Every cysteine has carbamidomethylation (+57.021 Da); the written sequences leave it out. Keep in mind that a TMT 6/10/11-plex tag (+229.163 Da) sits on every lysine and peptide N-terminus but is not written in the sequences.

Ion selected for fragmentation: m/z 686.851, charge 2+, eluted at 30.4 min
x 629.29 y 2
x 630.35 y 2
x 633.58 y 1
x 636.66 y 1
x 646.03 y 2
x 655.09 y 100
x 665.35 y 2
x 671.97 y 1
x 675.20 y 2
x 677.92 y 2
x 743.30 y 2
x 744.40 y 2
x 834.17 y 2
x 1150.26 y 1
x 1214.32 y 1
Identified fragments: no assignments
Peptide call: TM[Oxidation]VCAGGYIR - 60% or another sequence or form - 40%
Neutral mass: 1371.687 Da

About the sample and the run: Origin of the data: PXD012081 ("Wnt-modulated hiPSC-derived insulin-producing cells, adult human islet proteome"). Sample species: Homo sapiens. Experimental condition: run type: fraction series; material: hiPSC-derived pancreatic endocrine cells and adult pancreatic islets (mixed in TMT pool); extract: basic pH reversed-phase peptide fraction. Digested with trypsin. Acquisition details: instrument Orbitrap Fusion, fragmentation CID. Fragment m/z values are accurate only to about 0.5.